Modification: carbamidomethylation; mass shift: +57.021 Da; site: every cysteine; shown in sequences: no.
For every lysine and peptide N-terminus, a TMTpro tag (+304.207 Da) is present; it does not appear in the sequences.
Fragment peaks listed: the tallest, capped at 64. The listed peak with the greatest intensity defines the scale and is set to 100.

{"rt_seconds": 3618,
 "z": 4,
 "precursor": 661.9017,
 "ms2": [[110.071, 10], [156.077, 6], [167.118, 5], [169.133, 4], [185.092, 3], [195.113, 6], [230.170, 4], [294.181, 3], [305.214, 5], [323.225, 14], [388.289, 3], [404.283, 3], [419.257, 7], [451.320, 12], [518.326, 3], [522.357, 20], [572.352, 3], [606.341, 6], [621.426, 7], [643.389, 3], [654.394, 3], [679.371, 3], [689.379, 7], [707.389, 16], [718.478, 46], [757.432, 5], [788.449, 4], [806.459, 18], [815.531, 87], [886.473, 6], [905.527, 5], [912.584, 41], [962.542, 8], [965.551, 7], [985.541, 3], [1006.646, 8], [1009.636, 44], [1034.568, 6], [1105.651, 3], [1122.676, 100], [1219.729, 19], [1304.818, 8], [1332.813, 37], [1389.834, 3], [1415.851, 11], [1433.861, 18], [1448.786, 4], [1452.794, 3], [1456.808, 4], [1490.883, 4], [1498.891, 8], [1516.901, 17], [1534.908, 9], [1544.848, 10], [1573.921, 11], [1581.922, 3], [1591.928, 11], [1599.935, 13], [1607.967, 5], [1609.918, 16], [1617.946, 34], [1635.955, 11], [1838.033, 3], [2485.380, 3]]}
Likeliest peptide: NVGKDPLTTTPPPPVAK
Reliability: firm
PTMs: only the fixed ones | Error: -0.2 ppm | Share of listed intensity explained: 69% | Precursor neutral mass: 2643.578 Da | Residues the ladder does not order: G3-D5
Fragment assignments: 167.12 (internal PP-CO), 195.11 (internal PP), 294.18 (internal PPV), 305.21 (cleaved tag), 419.26 (b(1)), 451.32 (y(1)), 518.33 (b(2)), 522.36 (y(2)), 621.43 (y(3)), 718.48 (y(4)), 815.53 (y(5)), 912.58 (y(6)), 1009.64 (y(7)), 1105.65 (b(5)-NH3), 1122.68 (b(5)), 1219.73 (b(6)), 1304.82 (a(7)), 1332.81 (b(7)), 1415.85 (b(8)-H2O), 1433.86 (b(8)), 1516.90 (b(9)-H2O), 1534.91 (b(9)), 1607.97 (a(10)), 1617.95 (b(10)-H2O), 1635.96 (b(10))

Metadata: Organism of origin: Rattus norvegicus. Recorded for this sample: material: hippocampus; time: aged (70 weeks old at start); tmt mix: ethanol gavage and water gavage rats; fraction: 12. Proteins were subjected to digestion with trypsin. Which instrument? Q Exactive HF.